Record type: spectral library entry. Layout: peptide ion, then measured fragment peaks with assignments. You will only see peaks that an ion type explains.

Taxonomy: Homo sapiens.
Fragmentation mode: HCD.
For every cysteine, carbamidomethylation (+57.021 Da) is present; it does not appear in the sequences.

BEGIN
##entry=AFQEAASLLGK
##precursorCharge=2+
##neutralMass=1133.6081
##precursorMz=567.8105
mass/charge | int | label
120.081 | 66 | immonium F
129.102 | 10 | y1-H2O
130.086 | 3 | y1-NH3
147.113 | 5 | y1
186.123 | 5 | y2-H2O
191.118 | 100 | a2
204.134 | 40 | y2
219.113 | 49 | b2
230.114 | 3 | int. AAS
240.098 | 6 | int. QE-H2O
258.108 | 17 | int. QE
276.135 | 14 | int. FQ
317.218 | 28 | y3
329.145 | 8 | int. QEA
347.171 | 19 | b3
405.179 | 4 | int. FQE
430.303 | 12 | y4
449.753 | 20 | y9-H2O++
458.758 | 3 | y9++
476.214 | 10 | b4
517.334 | 44 | y5
547.251 | 6 | b5
588.372 | 44 | y6
659.409 | 57 | y7
770.438 | 7 | y8-H2O
788.451 | 72 | y8
898.502 | 4 | y9-H2O
899.485 | 30 | y9-NH3
916.510 | 38 | y9
END
Probability: 99%

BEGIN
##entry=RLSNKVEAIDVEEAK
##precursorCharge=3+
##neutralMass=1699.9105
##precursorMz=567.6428
mass/charge | int | label
129.102 | 53 | y1-H2O
130.086 | 9 | y1-NH3
147.113 | 26 | y1
201.087 | 7 | int. EA
201.123 | 8 | y2-NH3
218.150 | 100 | y2
229.118 | 28 | int. VE
270.192 | 9 | b2
300.156 | 7 | int. VEA
329.181 | 10 | y3-H2O
340.714 | 9 | b6-H2O++
347.194 | 6 | y3
349.718 | 6 | b6++
357.226 | 7 | b3
471.266 | 31 | b4
476.238 | 18 | y4
575.304 | 42 | y5
599.362 | 72 | b5
690.328 | 61 | y6
698.432 | 9 | b6
803.414 | 38 | y7
874.450 | 50 | y8
1003.501 | 61 | y9
END
Probability: 99%

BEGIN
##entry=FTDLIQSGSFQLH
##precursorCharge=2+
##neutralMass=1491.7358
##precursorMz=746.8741
mass/charge | int | label
101.071 | 10 | immonium Q
110.071 | 20 | immonium H
120.081 | 65 | immonium F
156.077 | 24 | y1
201.124 | 16 | int. DL-CO
221.129 | 23 | a2
227.176 | 16 | int. LI
229.118 | 10 | int. DL
231.113 | 10 | b2-H2O
249.124 | 25 | b2
269.161 | 15 | y2
330.168 | 16 | int. TDL
346.140 | 31 | b3-H2O
364.150 | 100 | b3
449.238 | 31 | a4
477.233 | 37 | b4
562.328 | 10 | a5
590.322 | 11 | b5
631.330 | 10 | y5
688.338 | 22 | y6
775.376 | 39 | y7
885.437 | 17 | y8-H2O
886.408 | 44 | y8-NH3
903.432 | 42 | y8
1016.510 | 30 | y9
END
Probability: 99%